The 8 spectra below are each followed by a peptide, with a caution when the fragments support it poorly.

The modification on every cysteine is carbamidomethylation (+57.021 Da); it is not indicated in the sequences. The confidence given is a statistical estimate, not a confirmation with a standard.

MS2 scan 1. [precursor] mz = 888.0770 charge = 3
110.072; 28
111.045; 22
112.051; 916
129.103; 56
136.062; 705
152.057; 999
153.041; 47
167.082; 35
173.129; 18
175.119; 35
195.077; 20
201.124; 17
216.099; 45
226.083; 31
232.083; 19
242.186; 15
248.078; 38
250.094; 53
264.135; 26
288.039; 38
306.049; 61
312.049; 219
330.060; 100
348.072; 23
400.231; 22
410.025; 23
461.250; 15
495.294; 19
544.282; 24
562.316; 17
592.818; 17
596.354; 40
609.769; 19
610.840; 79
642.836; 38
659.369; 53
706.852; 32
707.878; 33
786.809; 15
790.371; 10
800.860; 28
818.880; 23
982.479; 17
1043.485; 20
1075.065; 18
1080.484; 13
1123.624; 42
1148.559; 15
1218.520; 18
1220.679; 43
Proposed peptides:
1) NTT[Phospho]PGNRSTAPS[Phospho]PPPSAGSKPVPQR at M+1 (0.75)
2) NTTPGNRS[Phospho]TAPS[Phospho]PPPSAGSKPVPQR at M+1 (0.05)
The peaks do not settle the modification site.
Assigned peaks (first sequence): y1 (175.119), y3 (400.231), y5 (596.354), y11 (1123.624), y11^2 (562.316), y12 (1220.679), y12^2 (610.840), y13^2 (659.369), b2 (216.099), b10-H3PO4 (982.479)

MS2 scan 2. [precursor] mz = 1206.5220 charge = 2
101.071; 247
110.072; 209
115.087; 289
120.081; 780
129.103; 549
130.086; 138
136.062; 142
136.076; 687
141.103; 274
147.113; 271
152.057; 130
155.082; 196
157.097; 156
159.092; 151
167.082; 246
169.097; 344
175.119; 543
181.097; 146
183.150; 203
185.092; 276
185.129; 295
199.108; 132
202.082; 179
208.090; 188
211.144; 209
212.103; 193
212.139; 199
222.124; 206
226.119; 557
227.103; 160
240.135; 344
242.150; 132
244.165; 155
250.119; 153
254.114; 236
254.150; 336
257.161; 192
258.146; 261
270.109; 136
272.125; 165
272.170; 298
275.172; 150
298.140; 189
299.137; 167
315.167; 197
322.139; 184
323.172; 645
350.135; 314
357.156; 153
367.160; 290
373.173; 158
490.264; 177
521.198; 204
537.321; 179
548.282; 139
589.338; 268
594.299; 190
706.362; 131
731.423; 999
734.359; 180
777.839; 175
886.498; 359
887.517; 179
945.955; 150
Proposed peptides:
1) PGPDNGLAS[Phospho]DDEEFPSISNLQK at M+2 (0.75)
Assigned peaks: y1 (147.113), y2 (275.172), y5 (589.338), y8 (886.498), b2 (155.082), b4 (367.160), y1-H2O (129.103), y1-NH3 (130.086), y2-H2O (257.161), y2-NH3 (258.146), b6-NH3 (521.198), immonium Q (101.071), immonium F (120.081)

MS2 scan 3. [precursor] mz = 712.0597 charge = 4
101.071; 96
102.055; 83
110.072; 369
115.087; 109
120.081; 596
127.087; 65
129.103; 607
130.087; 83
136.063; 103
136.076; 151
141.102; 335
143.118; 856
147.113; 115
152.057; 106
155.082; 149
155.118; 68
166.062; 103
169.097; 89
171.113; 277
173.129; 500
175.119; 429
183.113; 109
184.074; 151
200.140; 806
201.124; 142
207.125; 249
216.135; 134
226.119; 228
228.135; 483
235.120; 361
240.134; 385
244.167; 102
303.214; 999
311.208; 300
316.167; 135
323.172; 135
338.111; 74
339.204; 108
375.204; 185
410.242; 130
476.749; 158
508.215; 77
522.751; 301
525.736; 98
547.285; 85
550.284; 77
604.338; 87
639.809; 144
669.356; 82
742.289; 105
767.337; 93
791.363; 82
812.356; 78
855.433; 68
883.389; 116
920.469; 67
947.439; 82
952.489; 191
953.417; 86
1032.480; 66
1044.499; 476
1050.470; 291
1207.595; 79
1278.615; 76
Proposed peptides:
1) GLS[Phospho]VFSKQS[Phospho]EDEVPHPGVEDEDKR at M+1 (0.45)
2) GLS[Phospho]VFS[Phospho]KQSEDEVPHPGVEDEDKR at M+1 (0.35)
3) GLSVFS[Phospho]KQS[Phospho]EDEVPHPGVEDEDKR at M+1 (0.05)
The peaks do not settle the modification site.
Assigned peaks (first sequence): y1 (175.119), y2 (303.214), y4 (547.285), y6 (791.363), y8 (947.439), y9 (1044.499), y9^2 (522.751), y11 (1278.615), y11^2 (639.809), b2 (171.113), b3 (338.111), b3-H3PO4 (240.134), b4-H3PO4 (339.204), a2 (143.118), immonium Q (101.071), immonium E (102.055), immonium H (110.072), immonium F (120.081)

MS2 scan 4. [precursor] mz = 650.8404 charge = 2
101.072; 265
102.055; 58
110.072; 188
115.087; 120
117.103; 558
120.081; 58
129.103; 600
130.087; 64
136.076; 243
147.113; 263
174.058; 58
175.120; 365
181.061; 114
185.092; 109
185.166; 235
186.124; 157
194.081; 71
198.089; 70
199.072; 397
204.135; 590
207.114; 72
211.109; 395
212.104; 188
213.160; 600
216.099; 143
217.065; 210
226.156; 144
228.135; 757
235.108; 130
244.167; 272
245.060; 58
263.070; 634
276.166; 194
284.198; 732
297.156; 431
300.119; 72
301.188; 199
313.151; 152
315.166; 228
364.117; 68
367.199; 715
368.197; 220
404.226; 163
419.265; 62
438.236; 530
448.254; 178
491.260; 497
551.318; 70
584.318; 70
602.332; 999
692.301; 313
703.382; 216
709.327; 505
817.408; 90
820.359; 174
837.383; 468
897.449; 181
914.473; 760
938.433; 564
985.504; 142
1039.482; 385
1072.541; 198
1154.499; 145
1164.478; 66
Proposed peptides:
1) VQSAPNTPGFGPK at M+1 (0.99)
Assigned peaks: y1 (147.113), y2 (244.167), y3 (301.188), y4 (448.254), y6 (602.332), y7 (703.382), y8 (817.408), y9 (914.473), y10 (985.504), y11 (1072.541), b2 (228.135), b3 (315.166), y1-H2O (129.103), y1-NH3 (130.087), y2-H2O (226.156), y9-NH3 (897.449), b2-NH3 (211.109), b3-H2O (297.156), b4-H2O (368.197), b11-NH3 (1039.482), int PNT (313.151), immonium Q (101.072), immonium F (120.081)

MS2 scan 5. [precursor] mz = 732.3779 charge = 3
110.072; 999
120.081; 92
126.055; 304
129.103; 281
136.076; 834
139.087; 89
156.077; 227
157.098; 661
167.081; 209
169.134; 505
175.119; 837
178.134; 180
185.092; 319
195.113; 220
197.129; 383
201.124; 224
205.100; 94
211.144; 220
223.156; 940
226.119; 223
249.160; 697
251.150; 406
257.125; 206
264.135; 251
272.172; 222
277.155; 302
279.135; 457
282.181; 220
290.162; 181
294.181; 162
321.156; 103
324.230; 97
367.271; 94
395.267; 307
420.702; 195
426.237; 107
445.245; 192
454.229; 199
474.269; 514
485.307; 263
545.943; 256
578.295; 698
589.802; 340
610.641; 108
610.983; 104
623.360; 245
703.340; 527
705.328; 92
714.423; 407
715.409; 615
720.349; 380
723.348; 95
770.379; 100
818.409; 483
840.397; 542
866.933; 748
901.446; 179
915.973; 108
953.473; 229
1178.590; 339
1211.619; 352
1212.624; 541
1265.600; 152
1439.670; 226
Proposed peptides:
1) IYSPPPVSSSPQLHNDTTPR at M+2 (0.99)
Assigned peaks: y1 (175.119), y2 (272.172), y4 (474.269), y6 (703.340), y7 (840.397), y7^2 (420.702), y8 (953.473), y10 (1178.590), y10^2 (589.802), y13 (1439.670), y13^2 (720.349), y15^2 (818.409), y16^2 (866.933), y17^3 (610.641), b2 (277.155), a2 (249.160), int SP-CO (157.098), int SP-H2O (167.081), int PV-CO (169.134), int SP (185.092), int PP (195.113), int PV (197.129), int LH-CO (223.156), int PQ (226.119), int LH (251.150), int PPV (294.181), int SPQL (426.237), int PQLHND (705.328), immonium H (110.072), immonium Y (136.076)

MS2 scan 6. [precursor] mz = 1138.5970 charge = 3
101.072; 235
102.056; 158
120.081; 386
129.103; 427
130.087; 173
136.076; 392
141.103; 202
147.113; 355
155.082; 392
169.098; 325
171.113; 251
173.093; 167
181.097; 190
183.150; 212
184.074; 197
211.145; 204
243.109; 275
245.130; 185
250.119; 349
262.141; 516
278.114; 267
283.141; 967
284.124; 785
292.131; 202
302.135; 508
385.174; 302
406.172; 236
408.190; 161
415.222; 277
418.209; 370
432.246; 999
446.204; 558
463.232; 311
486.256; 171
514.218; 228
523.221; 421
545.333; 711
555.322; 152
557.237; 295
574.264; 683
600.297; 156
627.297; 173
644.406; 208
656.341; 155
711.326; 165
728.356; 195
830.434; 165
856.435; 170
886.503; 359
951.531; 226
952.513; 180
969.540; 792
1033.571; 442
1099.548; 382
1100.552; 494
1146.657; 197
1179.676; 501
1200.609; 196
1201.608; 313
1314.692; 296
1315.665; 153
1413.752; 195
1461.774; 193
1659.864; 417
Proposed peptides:
1) ATEIANQKLPLPANYQPTADELFNQVLGLDK at M+2 (0.70)
2) ATEIANQKLPLPAN[Deamidated]YQPTADELFNQVLGLDK at M+1 (0.25)
3) ATEIANQKLPLPANYQ[Deamidated]PTADELFNQVLGLDK at M+1 (0.05)
Deamidation and a 13C precursor both add about 1 Da.
Assigned peaks (first sequence): y1 (147.113), y2 (262.141), y4 (432.246), y5 (545.333), y6 (644.406), y8 (886.503), y9 (1033.571), y10 (1146.657), y13 (1461.774), y15 (1659.864), y15^2 (830.434), b2 (173.093), b3 (302.135), b4 (415.222), b5 (486.256), b6 (600.297), b7 (728.356), b9 (969.540), b11 (1179.676), y1-H2O (129.103), y1-NH3 (130.087), b2-H2O (155.082), b3-H2O (284.124), b7-NH3 (711.326), b9-H2O (951.531), b9-NH3 (952.513), int PA-CO (141.103), int PA (169.098), int LG (171.113), int LP-CO (183.150), int LP (211.145), int NQ (243.109), int NY-CO (250.119), int NY (278.114), int PAN (283.141), int YQ (292.131), int PTAD (385.174), int NYQ (406.172), int PANY (446.204), int PTADE (514.218), int PANYQ (574.264), int PTADEL (627.297), int PLPANY (656.341), immonium Q (101.072), immonium E (102.056), immonium F (120.081), immonium Y (136.076)

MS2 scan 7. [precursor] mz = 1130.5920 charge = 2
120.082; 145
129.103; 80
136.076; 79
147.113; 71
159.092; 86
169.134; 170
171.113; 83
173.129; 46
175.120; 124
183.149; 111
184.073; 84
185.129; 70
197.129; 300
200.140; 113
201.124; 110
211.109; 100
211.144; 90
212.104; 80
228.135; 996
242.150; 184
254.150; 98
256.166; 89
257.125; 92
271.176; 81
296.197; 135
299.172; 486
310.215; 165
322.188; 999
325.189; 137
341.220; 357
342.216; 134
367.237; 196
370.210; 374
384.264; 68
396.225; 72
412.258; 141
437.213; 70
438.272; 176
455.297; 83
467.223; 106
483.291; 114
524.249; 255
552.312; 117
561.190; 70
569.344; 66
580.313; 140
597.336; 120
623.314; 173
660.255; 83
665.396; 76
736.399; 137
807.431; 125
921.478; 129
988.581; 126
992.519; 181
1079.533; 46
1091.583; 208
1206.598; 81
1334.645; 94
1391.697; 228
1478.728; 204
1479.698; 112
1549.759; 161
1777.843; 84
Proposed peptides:
1) INLAAGGLASGGADVANALVSDFR at M+1 (0.99)
Assigned peaks: y1 (175.120), y2 (322.188), y3 (437.213), y4 (524.249), y5 (623.314), y6 (736.399), y7 (807.431), y8 (921.478), y9 (992.519), y10 (1091.583), y11 (1206.598), y13 (1334.645), y14 (1391.697), y15 (1478.728), y16 (1549.759), b2 (228.135), b3 (341.220), b4 (412.258), b5 (483.291), b7 (597.336), b2-NH3 (211.109), b7-NH3 (580.313), a2 (200.140), a4 (384.264), a5 (455.297), a7 (569.344), int GL (171.113), int LA (185.129), int GLA (242.150), int LAA (256.166), int ANA (257.125), int NLA (299.172), int NLAA (370.210), immonium F (120.082)

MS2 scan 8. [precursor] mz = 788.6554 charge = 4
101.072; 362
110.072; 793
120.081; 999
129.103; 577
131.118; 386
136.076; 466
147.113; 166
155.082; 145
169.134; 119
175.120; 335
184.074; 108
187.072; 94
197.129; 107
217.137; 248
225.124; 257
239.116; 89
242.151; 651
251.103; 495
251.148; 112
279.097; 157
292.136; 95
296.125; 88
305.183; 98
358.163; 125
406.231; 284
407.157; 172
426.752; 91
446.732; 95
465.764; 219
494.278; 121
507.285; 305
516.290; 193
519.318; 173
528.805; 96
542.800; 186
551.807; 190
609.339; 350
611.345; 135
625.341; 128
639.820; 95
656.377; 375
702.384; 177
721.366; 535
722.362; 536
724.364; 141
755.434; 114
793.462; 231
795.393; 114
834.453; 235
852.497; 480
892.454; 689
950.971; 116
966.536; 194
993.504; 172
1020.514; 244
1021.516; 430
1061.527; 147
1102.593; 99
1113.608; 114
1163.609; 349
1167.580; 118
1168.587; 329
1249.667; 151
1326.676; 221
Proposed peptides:
1) KGYFLIAHTAFPGYGNGNGAFNPVHLTGTK at M+2 (0.85)
2) KGYFLIAHTAFPGYGN[Deamidated]GNGAFNPVHLTGTK at M+1 (0.05)
3) KGYFLIAHTAFPGYGNGN[Deamidated]GAFNPVHLTGTK at M+1 (0.05)
Deamidation and a 13C precursor both add about 1 Da.
Assigned peaks (first sequence): y1 (147.113), y3 (305.183), y4 (406.231), y5 (519.318), y6 (656.377), y8 (852.497), y8^2 (426.752), y9 (966.536), y10 (1113.608), y19^2 (950.971), b5 (609.339), b7 (793.462), b8^2 (465.764), b9^2 (516.290), b10^2 (551.807), b11 (1249.667), b11^2 (625.341), b13^2 (702.384), y1-H2O (129.103), b9-H2O^2 (507.285), b10-H2O^2 (542.800), int PG (155.082), int PV-CO (169.134), int PV (197.129), int HT (239.116), immonium H (110.072), immonium F (120.081), immonium Y (136.076)

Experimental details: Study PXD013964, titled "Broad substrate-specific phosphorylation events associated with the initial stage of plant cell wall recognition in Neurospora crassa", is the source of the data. Sample from Neurospora crassa. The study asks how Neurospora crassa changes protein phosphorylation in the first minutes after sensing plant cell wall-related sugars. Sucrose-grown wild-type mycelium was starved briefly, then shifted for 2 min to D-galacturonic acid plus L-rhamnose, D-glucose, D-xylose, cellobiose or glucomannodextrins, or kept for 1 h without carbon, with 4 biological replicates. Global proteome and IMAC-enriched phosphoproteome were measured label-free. Digestion protease: trypsin. The experiment used Q Exactive as its mass spectrometer.